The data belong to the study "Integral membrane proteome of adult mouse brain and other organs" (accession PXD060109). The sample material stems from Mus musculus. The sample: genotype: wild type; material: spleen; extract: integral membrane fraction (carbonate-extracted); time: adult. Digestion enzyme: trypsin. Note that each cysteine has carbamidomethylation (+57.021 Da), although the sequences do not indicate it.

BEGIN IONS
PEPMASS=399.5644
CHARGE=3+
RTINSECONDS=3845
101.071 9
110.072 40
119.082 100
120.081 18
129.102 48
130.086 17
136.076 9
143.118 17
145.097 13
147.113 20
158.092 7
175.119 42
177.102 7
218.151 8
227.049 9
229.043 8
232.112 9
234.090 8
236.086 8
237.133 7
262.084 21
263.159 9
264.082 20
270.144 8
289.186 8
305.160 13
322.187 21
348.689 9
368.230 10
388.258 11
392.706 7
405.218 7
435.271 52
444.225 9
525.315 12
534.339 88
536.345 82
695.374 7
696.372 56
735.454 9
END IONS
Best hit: K(+27.99)GFTPLHVAAK
Assignment confidence: possible
Runners-up: (+27.99)-KGFTPLHVAAK (unlikely); KGFT(+27.99)PLHVAAK (unlikely)
These differ only in where the modification sits.
Neutral mass: 1195.671 Da
Marked peaks under the best match: 129.102 (a1), 110.072 (immonium H), 147.113 (y1), 120.081 (immonium F), 130.086 (y1-NH3), 145.097 (y3 2+), 525.315 (y5), 388.258 (y4), 368.230 (y7 2+), 263.159 (y5 2+), 444.225 (b4-H2O), 735.454 (y7), 289.186 (y3), 218.151 (y2), 405.218 (b7 2+)